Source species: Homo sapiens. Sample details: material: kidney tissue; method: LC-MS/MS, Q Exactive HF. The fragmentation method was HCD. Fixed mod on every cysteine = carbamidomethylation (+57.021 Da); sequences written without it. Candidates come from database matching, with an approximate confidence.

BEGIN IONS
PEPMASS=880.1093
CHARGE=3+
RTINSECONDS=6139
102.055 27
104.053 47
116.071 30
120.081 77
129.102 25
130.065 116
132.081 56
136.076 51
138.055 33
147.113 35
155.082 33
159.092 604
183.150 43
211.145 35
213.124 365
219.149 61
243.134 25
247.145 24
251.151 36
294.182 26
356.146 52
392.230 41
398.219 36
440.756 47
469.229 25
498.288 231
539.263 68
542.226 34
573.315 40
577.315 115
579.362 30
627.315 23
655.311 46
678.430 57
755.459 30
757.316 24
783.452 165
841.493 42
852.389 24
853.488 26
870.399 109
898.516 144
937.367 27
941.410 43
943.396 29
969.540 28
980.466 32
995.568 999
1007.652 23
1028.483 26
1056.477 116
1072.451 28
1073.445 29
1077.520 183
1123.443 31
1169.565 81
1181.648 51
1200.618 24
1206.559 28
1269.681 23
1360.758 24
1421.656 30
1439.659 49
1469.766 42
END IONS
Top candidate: LPEEWSQWLGGSSWPGYVRPLPP 0.99
Mods: none
Formula: C126H176N30O33
Error: +1.7 ppm
Intensity explained: 67%
Cleavages seen: 14 of 22
Source protein: Heat shock protein beta-1 (HSPB1, P04792)
Stretches of unproven order: L1-P2, S6-Q7, G10-S13, R19-L21
What each peak is:
102.055: E immonium
116.071: y1+
136.076: Y immonium
155.082: internal-PG
159.092: W immonium
183.150: a2+
211.145: b2+
213.124: y2+
356.146: internal-PEE
469.229: b4+
498.288: y9++
542.226: internal-PEEW
573.315: internal-PGYVR
579.362: y5+
627.315: a5+
655.311: b5+
678.430: y6+
757.316: internal-PEEWSQ
841.493: y7+
852.389: b7-H2O+
870.399: b7+
898.516: y8+
995.568: y9+
1028.483: a8+
1056.477: b8+
1169.565: b9+
1181.648: y10+
1439.659: b13-H2O+
1469.766: y14+